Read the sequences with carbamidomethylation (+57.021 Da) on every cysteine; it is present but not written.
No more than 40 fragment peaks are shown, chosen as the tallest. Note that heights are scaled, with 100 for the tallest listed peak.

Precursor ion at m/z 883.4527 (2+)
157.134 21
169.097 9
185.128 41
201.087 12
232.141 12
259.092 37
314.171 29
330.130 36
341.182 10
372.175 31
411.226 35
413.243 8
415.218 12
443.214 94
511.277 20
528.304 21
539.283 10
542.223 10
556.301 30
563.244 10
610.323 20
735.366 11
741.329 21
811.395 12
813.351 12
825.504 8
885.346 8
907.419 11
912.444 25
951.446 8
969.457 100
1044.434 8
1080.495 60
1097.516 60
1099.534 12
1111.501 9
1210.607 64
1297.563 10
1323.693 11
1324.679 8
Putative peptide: LAEEILQGTSNAQYTK (99%)
Formula: C76H124N20O28; Error: +0.8 ppm; Matched intensity: 80%; Taxon: Bdellovibrio bacteriovorus; Neutral mass: 1764.891 Da
Fragment matches:
157.134 21 a2
169.097 9 none
185.128 41 b2
201.087 12 internal AE
232.141 12 none
259.092 37 internal EE
314.171 29 b3
330.130 36 internal AEE
341.182 10 none
372.175 31 internal EEI
411.226 35 y3
413.243 8 none
415.218 12 a4
443.214 94 b4
511.277 20 none
528.304 21 a5
539.283 10 y4
542.223 10 none
556.301 30 b5
563.244 10 none
610.323 20 y5
735.366 11 none
741.329 21 none
811.395 12 y7
813.351 12 none
825.504 8 none
885.346 8 none
907.419 11 none
912.444 25 y8
951.446 8 y9-H2O
969.457 100 y9
1044.434 8 none
1080.495 60 y10-NH3
1097.516 60 y10
1099.534 12 none
1111.501 9 none
1210.607 64 y11
1297.563 10 none
1323.693 11 y12
1324.679 8 none

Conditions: Recorded for this sample: organism: Bdellovibrio bacteriovorus; material: cells; extract: whole cell extract; method: Q Exactive, HCD, 120 min gradient. Cleavage enzyme: trypsin. The method of fragmentation was HCD.